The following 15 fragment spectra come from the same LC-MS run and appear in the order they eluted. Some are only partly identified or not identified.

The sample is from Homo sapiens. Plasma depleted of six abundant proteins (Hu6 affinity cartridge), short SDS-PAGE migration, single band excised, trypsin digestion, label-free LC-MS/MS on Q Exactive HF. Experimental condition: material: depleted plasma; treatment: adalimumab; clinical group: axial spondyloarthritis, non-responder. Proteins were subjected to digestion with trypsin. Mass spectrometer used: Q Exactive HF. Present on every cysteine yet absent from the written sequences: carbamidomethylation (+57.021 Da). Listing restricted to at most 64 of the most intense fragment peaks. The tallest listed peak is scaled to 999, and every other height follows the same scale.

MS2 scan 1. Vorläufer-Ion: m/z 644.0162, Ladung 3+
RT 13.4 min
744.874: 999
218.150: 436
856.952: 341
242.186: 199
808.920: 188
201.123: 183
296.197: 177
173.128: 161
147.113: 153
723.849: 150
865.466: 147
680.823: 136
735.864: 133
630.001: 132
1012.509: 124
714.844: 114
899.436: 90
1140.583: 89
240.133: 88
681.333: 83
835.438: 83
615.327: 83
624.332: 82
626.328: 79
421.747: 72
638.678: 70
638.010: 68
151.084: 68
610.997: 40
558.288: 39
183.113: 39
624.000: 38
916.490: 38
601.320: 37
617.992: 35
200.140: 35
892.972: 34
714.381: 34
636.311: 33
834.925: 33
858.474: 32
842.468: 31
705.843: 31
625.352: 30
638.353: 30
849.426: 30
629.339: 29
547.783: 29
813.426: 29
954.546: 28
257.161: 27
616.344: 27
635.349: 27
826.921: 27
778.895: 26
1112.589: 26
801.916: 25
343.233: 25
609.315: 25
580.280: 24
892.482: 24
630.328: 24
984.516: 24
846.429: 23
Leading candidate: VTIKPAPETEKRPQDAK with a sodium ion in place of a proton (+21.982 Da) (unlocalised) (prob. 90%)
Peak identities:
147.113: y1
218.150: y2
558.288: y5
421.747: y7^2
547.783: y9^2
744.874: y13^2
808.920: y14^2
865.466: y15^2
610.997: y16^3
201.123: b2
856.952: b15^2
200.140: y2-H2O
735.864: y13-H2O^2
183.113: b2-H2O
296.197: b3-H2O
173.128: a2
638.010: parent-H2O^3
242.186: int(IK)
343.233: int(TIK)

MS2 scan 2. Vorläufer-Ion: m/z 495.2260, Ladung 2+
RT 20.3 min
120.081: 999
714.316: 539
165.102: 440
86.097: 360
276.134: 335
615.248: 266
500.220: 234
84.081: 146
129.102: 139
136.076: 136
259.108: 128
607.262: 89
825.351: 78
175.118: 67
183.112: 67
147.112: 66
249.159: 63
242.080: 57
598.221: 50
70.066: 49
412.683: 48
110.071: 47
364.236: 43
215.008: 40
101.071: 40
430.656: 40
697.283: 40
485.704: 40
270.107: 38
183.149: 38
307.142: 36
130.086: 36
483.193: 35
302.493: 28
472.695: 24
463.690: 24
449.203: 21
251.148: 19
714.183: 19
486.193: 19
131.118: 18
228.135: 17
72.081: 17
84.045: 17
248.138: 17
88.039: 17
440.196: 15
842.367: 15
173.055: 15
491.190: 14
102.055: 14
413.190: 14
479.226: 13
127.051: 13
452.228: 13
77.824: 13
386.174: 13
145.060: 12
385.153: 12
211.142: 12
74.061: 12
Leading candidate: FQVDNN(-17.03)NR (prob. 25%); else FQVDNNN(-17.03)R (prob. 25%); else FQVDN(-17.03)NNR (prob. 20%)
Positional isomers that this scan does not fully resolve.
Peak identities (top candidate):
175.118: y1
386.174: y3
500.220: y4
615.248: y5
714.316: y6
842.367: y7
276.134: b2
483.193: y4-NH3
598.221: y5-NH3
697.283: y6-NH3
825.351: y7-NH3
412.683: y7-H2O^2
259.108: b2-NH3
248.138: a2
228.135: int(QV)
72.081: Imm-V
84.045: Imm-Q-NH3
88.039: Imm-D
101.071: Imm-Q
120.081: Imm-F

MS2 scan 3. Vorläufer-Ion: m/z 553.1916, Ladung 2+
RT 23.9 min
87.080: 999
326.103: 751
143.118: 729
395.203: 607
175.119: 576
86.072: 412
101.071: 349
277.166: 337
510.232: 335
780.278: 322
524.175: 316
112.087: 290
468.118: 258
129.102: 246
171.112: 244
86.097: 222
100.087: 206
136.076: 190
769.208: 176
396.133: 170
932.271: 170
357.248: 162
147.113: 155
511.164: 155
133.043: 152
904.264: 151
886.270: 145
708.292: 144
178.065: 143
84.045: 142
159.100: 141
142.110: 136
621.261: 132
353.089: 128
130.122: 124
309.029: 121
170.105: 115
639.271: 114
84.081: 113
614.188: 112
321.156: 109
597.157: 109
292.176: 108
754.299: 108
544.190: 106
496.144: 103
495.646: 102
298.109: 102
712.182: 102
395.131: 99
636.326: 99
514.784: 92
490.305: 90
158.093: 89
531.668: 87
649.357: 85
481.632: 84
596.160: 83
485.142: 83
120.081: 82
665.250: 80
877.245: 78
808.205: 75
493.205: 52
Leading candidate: GLQDEDGYR and an iron(III) ion in place of three protons (+52.911 Da), position not fixed by the fragments (prob. 90%)
Peak identities:
175.119: y1
395.203: y3
510.232: y4
639.271: y5
171.112: b2
158.093: y1-NH3
321.156: y2-NH3
493.205: y4-NH3
621.261: y5-H2O
143.118: a2
544.190: parent-H2O^2
84.045: Imm-E-H2O
86.097: Imm-L/I
101.071: Imm-Q
112.087: Imm-R-NH3
136.076: Imm-Y

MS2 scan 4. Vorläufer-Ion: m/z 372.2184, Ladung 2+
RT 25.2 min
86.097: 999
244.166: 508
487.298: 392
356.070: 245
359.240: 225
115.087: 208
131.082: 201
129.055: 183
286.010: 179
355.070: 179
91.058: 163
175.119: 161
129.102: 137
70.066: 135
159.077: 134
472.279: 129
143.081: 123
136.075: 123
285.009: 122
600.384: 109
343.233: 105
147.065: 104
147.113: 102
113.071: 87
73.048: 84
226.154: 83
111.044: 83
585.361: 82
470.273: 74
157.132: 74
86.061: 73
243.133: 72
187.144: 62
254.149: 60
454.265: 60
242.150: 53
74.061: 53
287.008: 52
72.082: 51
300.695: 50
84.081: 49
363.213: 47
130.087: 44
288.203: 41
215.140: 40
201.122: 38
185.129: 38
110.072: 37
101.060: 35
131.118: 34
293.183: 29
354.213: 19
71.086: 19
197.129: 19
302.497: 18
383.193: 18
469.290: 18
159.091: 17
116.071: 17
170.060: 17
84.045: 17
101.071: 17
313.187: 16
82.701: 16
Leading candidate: GTIEVPK (prob. 98%)
Precursor mass error: -0.3 ppm; Peptide ends: one end was not made by the enzyme; Residues whose order the peaks leave open: G1-T2
Peak identities:
147.113: y1
244.166: y2
343.233: y3
472.279: y4
585.361: y5
293.183: y5^2
159.077: b2
129.102: y1-H2O
130.087: y1-NH3
226.154: y2-H2O
454.265: y4-H2O
254.149: b3-H2O
383.193: b4-H2O
131.082: a2
363.213: parent-H2O^2
70.066: Imm-P
72.082: Imm-V
74.061: Imm-T
84.045: Imm-E-H2O
84.081: Imm-K-NH3
86.097: Imm-L/I

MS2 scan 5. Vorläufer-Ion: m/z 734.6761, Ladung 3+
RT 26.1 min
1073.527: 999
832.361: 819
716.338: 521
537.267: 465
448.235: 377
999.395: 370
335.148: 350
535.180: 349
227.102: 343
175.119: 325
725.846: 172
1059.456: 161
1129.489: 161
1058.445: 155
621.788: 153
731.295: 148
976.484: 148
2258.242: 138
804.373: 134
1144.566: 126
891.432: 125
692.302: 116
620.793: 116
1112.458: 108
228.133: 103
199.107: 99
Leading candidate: N(+0.98)LREGTCPEAPTDECKPVK (prob. 40%)
Peak identities:
1073.527: y9
537.267: y9^2
1144.566: y10
832.361: b7
1058.445: b9
1129.489: b10
1112.458: b10-NH3
199.107: int(PT)
227.102: int(PE)
1059.456: b9 13C

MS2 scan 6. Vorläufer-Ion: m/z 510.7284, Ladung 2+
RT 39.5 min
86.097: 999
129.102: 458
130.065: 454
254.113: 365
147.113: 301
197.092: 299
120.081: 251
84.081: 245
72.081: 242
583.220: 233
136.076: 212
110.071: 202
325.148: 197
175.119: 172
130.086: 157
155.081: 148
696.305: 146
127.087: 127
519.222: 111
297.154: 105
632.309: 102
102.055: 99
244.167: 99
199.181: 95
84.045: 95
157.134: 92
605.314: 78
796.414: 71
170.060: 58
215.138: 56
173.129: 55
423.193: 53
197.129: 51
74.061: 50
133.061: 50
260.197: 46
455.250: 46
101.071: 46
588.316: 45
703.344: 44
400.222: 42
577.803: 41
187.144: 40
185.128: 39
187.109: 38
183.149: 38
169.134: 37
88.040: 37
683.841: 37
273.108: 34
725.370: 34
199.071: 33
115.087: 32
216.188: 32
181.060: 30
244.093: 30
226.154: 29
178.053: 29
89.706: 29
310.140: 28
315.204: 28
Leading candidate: VD(-18.01)GALCM(+15.99)EK (prob. 90%)
Precursor mass error: +0.6 ppm; Residues whose order the peaks leave open: V1-D2, M7-E8
Peak identities:
147.113: y1
423.193: y3
583.220: y4
696.305: y5
197.092: b2
254.113: b3
325.148: b4
129.102: y1-H2O
130.086: y1-NH3
519.222: y4-CH4SO
632.309: y5-CH4SO
703.344: y6-CH4SO
297.154: a4
157.134: int(AL-CO)
185.128: int(AL)
72.081: Imm-V
84.045: Imm-E-H2O
84.081: Imm-K-NH3
86.097: Imm-L/I
102.055: Imm-E

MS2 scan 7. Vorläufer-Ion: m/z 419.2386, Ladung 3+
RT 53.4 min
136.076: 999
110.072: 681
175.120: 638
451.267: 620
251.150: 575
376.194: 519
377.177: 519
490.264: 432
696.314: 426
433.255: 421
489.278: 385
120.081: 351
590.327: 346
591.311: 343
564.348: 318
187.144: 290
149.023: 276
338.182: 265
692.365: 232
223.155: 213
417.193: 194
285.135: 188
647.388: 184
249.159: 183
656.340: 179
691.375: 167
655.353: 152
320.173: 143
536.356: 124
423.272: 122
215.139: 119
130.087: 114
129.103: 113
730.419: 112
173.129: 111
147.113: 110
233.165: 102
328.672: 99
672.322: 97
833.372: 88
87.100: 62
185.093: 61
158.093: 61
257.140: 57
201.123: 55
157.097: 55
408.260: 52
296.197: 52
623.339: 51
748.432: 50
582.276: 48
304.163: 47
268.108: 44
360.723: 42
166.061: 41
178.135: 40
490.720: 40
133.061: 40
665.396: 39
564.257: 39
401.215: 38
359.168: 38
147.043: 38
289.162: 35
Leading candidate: HLSLLTTLSN(+0.98)R (prob. 65%); else HLSLLTTLSNR at M+1 (prob. 20%)
The 1 Da shift has two readings: isotope or deamidation.
Peak identities (top candidate):
175.120: y1
377.177: y3
490.264: y4
591.311: y5
692.365: y6
251.150: b2
338.182: b3
451.267: b4
564.348: b5
665.396: b6
158.093: y1-NH3
359.168: y3-H2O
320.173: b3-H2O
433.255: b4-H2O
647.388: b6-H2O
748.432: b7-H2O
223.155: a2
423.272: a4
536.356: a5
173.129: int(LS-CO)
187.144: int(LT-CO)
201.123: int(LS)
215.139: int(LT)
110.072: Imm-H

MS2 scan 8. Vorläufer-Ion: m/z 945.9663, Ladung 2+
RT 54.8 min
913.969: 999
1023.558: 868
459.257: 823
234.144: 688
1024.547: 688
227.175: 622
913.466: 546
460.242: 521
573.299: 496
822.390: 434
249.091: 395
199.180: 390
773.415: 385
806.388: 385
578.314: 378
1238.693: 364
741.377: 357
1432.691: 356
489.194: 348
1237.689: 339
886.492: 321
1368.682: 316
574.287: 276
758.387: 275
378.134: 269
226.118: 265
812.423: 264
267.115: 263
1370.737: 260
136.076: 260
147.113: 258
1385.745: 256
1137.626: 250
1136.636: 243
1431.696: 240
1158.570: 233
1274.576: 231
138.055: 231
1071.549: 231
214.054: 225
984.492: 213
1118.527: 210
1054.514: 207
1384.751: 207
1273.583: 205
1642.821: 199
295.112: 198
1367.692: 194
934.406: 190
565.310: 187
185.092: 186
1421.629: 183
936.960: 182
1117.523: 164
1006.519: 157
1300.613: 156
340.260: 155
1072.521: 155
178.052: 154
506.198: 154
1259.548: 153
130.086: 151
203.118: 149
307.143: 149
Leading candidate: TM(+15.99)EQ(+0.98)FTIHLTVNPQSK (prob. 60%); else TM(+15.99)EQFTIHLTVNPQSK at M+1 (prob. 10%)
The 1 Da shift has two readings: isotope or deamidation.
Peak identities (top candidate):
147.113: y1
234.144: y2
459.257: y4
573.299: y5
773.415: y7
886.492: y8
1023.558: y9
1136.636: y10
1237.689: y11
1384.751: y12
249.091: b2
378.134: b3
1118.527: b9
1432.691: b12
130.086: y1-NH3
1006.519: y9-NH3
185.092: b2-CH4SO
1054.514: b9-CH4SO
1300.613: b11-H2O
1368.682: b12-CH4SO
913.969: parent-CH4SO^2
936.960: parent-H2O^2
1238.693: y11 13C
1385.745: y12 13C

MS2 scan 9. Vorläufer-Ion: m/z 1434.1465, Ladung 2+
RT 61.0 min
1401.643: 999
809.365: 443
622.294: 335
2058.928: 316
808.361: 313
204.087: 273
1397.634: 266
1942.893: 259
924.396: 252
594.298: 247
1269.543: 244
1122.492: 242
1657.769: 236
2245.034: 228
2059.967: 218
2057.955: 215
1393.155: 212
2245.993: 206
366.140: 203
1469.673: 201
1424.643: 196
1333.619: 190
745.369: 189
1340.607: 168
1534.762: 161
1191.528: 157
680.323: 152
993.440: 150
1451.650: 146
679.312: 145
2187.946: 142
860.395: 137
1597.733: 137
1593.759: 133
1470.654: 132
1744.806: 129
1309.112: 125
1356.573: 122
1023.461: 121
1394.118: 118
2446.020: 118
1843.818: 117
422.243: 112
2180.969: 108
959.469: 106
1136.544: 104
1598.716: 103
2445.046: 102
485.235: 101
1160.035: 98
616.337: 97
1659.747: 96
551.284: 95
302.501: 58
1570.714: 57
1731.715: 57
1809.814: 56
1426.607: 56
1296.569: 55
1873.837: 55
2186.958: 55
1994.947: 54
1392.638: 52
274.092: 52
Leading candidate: ADVQAHGEGQEFSITCLVDEEEM(+15.99)KK at M+1 (prob. 99%)
Residues whose order the peaks leave open: A1-D2, V3-A5, G9-Q10, M23-K25
Peak identities:
422.243: y3
551.284: y4
680.323: y5
809.365: y6
924.396: y7
1023.461: y8
1136.544: y9
1296.569: y10
1397.634: y11
1597.733: y13
1744.806: y14
1873.837: y15
2058.928: y17
2187.946: y18
1191.528: y20^2
1340.607: y23^2
485.235: b5
622.294: b6
679.312: b7
808.361: b8
993.440: b10
1122.492: b11
1269.543: b12
1356.573: b13
1469.673: b14
1570.714: b15
1843.818: b17
1942.893: b18
2186.958: b20
2445.046: b22
745.369: y6-CH4SO
860.395: y7-CH4SO
959.469: y8-CH4SO
1333.619: y11-CH4SO
1451.650: b14-H2O
594.298: a6
1401.643: parent-CH4SO^2
1424.643: parent-H2O^2

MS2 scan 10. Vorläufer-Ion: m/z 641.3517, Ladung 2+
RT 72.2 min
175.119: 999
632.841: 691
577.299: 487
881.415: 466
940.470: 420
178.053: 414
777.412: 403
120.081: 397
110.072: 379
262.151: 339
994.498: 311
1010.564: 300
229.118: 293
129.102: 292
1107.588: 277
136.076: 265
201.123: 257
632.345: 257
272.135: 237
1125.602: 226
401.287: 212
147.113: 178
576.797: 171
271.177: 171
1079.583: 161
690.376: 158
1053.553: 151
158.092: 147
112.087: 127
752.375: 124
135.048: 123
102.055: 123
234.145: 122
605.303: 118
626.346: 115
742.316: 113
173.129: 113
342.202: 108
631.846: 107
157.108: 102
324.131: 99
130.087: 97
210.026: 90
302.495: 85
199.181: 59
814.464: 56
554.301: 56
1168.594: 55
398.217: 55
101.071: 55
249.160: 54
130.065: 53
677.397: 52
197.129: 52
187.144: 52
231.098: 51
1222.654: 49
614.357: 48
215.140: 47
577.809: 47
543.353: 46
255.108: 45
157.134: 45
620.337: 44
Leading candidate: RDGYLFQ(+0.98)LLR (prob. 99%)
Precursor mass error: +0.9 ppm; Residues whose order the peaks leave open: G3-L5
Peak identities:
175.119: y1
401.287: y3
677.397: y5
1010.564: y8
1125.602: y9
272.135: b2
605.303: b5
752.375: b6
881.415: b7
994.498: b8
1107.588: b9
554.301: b9^2
157.108: y1-H2O
158.092: y1-NH3
271.177: y2-NH3
255.108: b2-NH3
1079.583: a9
632.345: parent-H2O^2
632.841: parent-NH3^2
112.087: Imm-R-NH3
120.081: Imm-F
136.076: Imm-Y

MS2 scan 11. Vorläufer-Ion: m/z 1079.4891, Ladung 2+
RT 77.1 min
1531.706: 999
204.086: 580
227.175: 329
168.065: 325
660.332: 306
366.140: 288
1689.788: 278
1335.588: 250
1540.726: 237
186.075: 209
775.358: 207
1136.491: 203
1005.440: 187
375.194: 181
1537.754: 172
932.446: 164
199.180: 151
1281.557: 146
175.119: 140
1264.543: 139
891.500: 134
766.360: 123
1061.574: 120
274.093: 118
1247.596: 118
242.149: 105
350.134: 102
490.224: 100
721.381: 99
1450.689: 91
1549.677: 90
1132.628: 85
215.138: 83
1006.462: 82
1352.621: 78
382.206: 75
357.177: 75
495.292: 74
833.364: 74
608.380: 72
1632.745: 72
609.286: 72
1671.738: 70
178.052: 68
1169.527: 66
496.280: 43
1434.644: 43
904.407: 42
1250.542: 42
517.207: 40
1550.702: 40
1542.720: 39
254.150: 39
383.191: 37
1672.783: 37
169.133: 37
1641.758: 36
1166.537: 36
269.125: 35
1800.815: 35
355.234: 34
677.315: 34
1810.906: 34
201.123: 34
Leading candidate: ADIGCTPGSGKDYAGVFSDAGL (prob. 60%)
Peak identities:
375.194: y4
609.286: y6
1540.726: y16
1641.758: y17
357.177: b4
517.207: b5
1549.677: b16
775.358: b16^2
242.149: y3-H2O
1531.706: b16-H2O
766.360: b16-H2O^2
1005.440: b21-NH3^2
350.134: int(DYA)

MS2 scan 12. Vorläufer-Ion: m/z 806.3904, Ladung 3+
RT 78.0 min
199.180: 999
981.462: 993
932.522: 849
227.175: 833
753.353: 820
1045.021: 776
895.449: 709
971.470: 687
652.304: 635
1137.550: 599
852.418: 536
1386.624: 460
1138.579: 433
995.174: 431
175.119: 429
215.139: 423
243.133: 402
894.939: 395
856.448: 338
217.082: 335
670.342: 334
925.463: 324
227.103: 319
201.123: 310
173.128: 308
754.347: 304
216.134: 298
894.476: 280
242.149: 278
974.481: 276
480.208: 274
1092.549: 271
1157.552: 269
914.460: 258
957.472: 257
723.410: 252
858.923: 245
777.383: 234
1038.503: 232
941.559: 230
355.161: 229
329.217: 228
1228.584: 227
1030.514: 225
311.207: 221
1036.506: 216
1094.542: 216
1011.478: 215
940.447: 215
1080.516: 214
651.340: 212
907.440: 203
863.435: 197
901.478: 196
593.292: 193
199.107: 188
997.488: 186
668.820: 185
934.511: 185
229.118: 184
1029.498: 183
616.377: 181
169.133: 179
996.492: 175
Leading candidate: Q(+0.98)GPVNLLSDPEQGVEVTGQYER at M+1 (prob. 80%); else QGPVN(+0.98)LLSDPEQ(+0.98)GVEVTGQYER (prob. 5%)
Peak identities (top candidate):
175.119: y1
652.304: y5
753.353: y6
852.418: y7
981.462: y8
1137.550: y10
925.463: b9
480.208: b5-NH3
593.292: b6-NH3
355.161: int(PEQ)

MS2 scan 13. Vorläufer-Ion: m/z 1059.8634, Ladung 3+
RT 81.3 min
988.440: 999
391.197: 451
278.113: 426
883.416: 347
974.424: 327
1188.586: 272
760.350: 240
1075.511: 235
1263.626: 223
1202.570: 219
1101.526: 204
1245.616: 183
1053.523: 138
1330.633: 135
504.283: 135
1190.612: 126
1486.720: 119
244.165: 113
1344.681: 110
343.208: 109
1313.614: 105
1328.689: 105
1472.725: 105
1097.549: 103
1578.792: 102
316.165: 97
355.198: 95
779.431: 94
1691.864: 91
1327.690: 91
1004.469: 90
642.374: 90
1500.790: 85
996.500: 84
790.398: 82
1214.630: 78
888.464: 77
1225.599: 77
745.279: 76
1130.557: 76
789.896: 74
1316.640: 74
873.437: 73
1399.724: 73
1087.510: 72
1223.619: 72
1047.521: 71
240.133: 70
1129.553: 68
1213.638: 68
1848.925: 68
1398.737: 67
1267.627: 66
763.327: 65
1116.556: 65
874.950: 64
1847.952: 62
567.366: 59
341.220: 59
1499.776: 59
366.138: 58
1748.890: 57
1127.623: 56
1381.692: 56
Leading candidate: not identified

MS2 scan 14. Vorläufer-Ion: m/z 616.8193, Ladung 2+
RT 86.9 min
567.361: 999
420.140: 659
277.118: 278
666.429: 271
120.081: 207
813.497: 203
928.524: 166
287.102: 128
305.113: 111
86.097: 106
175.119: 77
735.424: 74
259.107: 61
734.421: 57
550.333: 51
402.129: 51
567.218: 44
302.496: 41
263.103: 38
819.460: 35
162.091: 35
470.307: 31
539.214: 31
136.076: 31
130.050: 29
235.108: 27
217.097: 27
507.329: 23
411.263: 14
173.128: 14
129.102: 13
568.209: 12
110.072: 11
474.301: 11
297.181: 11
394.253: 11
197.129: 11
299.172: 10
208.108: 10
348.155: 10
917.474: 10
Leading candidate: (+42.01)-DFDFVPPVVR (prob. 80%)
Peak identities:
175.119: y1
470.307: y4
567.361: y5
666.429: y6
813.497: y7
928.524: y8
305.113: b2
420.140: b3
550.333: y5-NH3
287.102: b2-H2O
402.129: b3-H2O
130.050: a1
277.118: a2
197.129: int(VP)
235.108: int(FD-CO)
263.103: int(FD)
120.081: Imm-F

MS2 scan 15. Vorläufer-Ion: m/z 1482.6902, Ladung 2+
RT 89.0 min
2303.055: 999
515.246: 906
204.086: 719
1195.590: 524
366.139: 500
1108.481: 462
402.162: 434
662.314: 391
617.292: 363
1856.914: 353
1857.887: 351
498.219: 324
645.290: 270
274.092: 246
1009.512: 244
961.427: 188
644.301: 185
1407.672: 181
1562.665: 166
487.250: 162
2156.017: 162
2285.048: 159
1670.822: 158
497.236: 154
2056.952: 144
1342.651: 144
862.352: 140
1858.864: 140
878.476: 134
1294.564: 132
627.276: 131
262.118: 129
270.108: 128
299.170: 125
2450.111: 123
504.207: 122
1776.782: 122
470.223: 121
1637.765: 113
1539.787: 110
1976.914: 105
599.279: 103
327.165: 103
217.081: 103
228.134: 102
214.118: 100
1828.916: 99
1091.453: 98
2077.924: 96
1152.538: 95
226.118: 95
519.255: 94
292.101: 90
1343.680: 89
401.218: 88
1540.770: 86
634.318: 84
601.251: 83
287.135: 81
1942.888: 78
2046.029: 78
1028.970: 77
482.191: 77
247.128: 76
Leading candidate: DTANLFPQTSLTLHMWPDTEGTFNVE (prob. 90%)
Precursor mass error: +0.4 ppm; Peptide ends: one end was not made by the enzyme; Residues whose order the peaks leave open: D1-T2, A3-N4, P7-Q8, S10-L11, T12-L13, P17-N24, V25-E26
Peak identities:
247.128: y2
1108.481: y10
1294.564: y11
1562.665: y13
1776.782: y15
1976.914: y17
2077.924: y18
2303.055: y20
2450.111: y21
217.081: b2
402.162: b4
515.246: b5
662.314: b6
1539.787: b14
1670.822: b15
1856.914: b16
1091.453: y10-NH3
2285.048: y20-H2O
270.108: b3-H2O
497.236: b5-H2O
498.219: b5-NH3
644.301: b6-H2O
645.290: b6-NH3
487.250: a5
634.318: a6
1828.916: a16
214.118: int(NV)
226.118: int(PQ)
228.134: int(NL)
262.118: int(FN)
287.135: int(TAN)
299.170: int(ANL)
327.165: int(PQT)